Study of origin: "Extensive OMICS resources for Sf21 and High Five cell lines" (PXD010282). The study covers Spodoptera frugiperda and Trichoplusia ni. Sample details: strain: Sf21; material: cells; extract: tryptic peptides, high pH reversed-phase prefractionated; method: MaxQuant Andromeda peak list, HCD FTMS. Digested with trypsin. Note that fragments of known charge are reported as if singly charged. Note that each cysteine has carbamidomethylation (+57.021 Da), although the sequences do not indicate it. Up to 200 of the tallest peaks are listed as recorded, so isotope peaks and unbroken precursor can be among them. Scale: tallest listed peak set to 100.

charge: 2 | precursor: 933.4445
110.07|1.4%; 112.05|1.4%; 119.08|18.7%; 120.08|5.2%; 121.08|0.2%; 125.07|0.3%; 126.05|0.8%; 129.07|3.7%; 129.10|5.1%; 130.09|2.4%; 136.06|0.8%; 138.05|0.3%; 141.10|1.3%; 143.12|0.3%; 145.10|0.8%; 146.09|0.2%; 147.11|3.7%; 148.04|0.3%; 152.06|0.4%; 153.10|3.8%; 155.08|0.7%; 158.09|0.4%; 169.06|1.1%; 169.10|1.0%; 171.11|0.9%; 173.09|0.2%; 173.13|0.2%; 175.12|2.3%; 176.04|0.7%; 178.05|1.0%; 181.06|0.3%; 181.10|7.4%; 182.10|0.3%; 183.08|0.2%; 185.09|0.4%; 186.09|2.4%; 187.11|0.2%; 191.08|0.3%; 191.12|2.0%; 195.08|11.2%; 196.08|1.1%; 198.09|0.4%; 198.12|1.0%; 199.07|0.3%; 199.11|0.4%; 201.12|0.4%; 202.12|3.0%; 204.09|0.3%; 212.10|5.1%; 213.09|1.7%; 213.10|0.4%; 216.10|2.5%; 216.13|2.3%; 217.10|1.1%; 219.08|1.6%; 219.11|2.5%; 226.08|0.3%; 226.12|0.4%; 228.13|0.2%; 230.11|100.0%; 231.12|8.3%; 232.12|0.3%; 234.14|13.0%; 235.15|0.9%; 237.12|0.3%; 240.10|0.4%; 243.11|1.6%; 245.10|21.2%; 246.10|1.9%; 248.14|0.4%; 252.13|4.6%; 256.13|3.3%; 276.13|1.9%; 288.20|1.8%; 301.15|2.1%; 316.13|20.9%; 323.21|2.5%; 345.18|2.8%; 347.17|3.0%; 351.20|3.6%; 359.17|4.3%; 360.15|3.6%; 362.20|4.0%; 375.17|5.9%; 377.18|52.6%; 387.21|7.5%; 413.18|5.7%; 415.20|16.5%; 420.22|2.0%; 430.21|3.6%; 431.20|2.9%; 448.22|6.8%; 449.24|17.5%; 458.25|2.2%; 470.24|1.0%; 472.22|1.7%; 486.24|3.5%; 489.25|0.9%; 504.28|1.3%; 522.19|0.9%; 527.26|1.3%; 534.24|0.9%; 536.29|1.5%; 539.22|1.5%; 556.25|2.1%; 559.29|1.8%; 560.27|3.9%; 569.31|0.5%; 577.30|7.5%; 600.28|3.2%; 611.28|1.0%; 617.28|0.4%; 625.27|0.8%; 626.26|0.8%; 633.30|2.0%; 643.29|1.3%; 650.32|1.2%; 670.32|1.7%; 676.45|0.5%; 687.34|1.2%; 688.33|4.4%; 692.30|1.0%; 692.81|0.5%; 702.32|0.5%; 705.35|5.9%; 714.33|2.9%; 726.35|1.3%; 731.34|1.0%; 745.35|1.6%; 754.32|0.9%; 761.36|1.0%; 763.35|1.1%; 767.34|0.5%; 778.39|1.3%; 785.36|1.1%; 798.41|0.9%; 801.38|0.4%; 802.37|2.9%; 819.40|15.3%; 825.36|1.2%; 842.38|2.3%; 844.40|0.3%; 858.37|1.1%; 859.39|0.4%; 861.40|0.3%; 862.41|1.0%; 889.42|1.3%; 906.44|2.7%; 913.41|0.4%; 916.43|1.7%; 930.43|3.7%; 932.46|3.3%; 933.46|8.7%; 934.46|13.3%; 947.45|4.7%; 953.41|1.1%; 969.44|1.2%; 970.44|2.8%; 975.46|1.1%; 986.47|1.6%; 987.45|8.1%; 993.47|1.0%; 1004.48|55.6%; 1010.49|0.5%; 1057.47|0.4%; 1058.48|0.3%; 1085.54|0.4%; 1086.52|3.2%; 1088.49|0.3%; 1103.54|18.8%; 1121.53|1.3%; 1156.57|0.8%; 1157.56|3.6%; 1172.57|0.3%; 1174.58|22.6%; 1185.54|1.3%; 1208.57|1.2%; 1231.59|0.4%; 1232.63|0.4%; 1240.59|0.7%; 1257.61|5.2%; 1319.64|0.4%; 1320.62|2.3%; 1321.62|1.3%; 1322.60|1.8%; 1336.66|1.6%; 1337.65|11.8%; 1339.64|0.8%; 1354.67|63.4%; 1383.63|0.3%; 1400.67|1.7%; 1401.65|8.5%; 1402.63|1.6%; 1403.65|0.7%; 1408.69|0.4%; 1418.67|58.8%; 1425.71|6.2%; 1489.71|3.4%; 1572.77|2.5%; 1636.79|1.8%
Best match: TQFAPM(ox)AVGQNQQSQSK [high, 90%]; or TQFAP(ox)MAVGQNQQSQSK [very low, 10%]
The fragments leave the site open.
Modifications: oxidation on M6 | Chemical formula: C77H124N24O28S | Monoisotopic mass: 1864.8738 Da | Error: +0.4 ppm | Backbone bonds with an ion: 14 of 16 | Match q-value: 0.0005 | Measured neutral mass: 1864.874 Da
What each peak is (best match): b2 230.11 | y13-CH4SO 1354.67 | y13 1418.67 | y9 1004.48 | b3 377.18 | y11 1174.58 | internal-PM(ox) 245.10 | internal-APM(ox) 316.13 | y10 1103.54 | y4 449.24 | internal-PM(ox)AV 415.20 | y7 819.40 | y2 234.14 | y13-NH3 1401.65 | b2+i 231.12 | y9-NH3 987.45 | y5 577.30 | b4 448.22 | y14-CH4SO 1425.71 | y6 705.35 | internal-M(ox)AVG 375.17 | y12-CH4SO 1257.61 | imm F 120.08 | b2-H2O 212.10 | y1-H2O 129.10 | y8 947.45 | y6-NH3 688.33 | b3-H2O 359.17 | y3 362.20 | y5-NH3 560.27 | y8-NH3 930.43 | y1 147.11 | y11-NH3 1157.56 | b3-NH3 360.15 | b4-H2O 430.21 | y14 1489.71 | internal-PM(ox)AVGQ 600.28 | y10-NH3 1086.52 | a2 202.12 | internal-QFA 347.17 | y7-NH3 802.37 | b4-NH3 431.20 | y3-NH3 345.18 | y15-CH4SO 1572.77 | internal-FA 219.11 | internal-QS 216.10 | internal-GQ 186.09 | y1-NH3 130.09 | y2-H2O 216.13 | a4 420.22 | internal-FA-CO 191.12 | internal-QF 276.13 | internal-PM(ox)+i 246.10 | y5-H2O 559.29 | y15 1636.79 | b2-NH3 213.09 | internal-PM(ox)AVG 472.22 | internal-QN 243.11 | internal-M(ox)A 219.08 | y9-H2O 986.47 | b5-H2O 527.26 | internal-AP-CO 141.10 | y6-H2O 687.34 | b7 763.35 | internal-PM(ox)-CO 217.10 | b8 862.41 | b6 692.30 | internal-AP 169.10 | y2+i 235.15 | internal-AV 171.11 | y11-H2O 1156.57 | b2-H2O+i 213.10 | internal-QS-H2O 198.09 | y10-H2O 1085.54 | internal-GQ-CO 158.09 | internal-QF-CO 248.14 | b8-H2O 844.40 | internal-M(ox)A-CO 191.08 | internal-AV-CO 143.12 | b2+2i 232.12 | internal-AVG 228.13 | imm F+i 121.08